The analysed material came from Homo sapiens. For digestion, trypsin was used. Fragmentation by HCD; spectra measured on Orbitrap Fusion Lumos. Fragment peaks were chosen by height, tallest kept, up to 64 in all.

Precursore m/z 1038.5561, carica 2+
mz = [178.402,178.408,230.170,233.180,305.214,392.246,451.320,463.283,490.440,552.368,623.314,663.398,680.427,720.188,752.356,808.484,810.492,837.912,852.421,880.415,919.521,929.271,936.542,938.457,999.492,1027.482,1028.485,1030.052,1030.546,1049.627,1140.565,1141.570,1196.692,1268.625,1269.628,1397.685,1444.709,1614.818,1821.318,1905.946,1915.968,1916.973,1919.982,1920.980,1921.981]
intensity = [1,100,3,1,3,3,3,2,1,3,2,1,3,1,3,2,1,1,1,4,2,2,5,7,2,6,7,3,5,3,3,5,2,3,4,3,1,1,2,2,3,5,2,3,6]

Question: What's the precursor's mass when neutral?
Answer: Neutral mass = 2 × (m/z − 1.00728) = 2075.098 Da.

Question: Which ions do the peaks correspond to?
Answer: 451.320: y1 +K[+304.2071], 552.368: y2 +T, 680.427: y3 +Q, 808.484: y4 +Q, 936.542: y5 +Q, 1049.627: y6 +I, 1196.692: y7 +F, 392.246: b1 +[+304.2071]-S, 463.283: b2 +A, 623.314: b3 +C[+57.0215], 752.356: b4 +E, 880.415: b5 +Q, 1027.482: b6 +F, 1140.565: b7 +I, 1268.625: b8 +Q, 663.398: y3-NH3, 919.521: y5-NH3, 852.421: a5, 999.492: a6, 305.214: whole tag, 1028.485: b6+i, 1269.628: b8+i

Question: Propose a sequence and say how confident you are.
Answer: [+304.2071]-SAC[+57.0215]EQFIQQQTK[+304.2071]
Estimated probability: 99%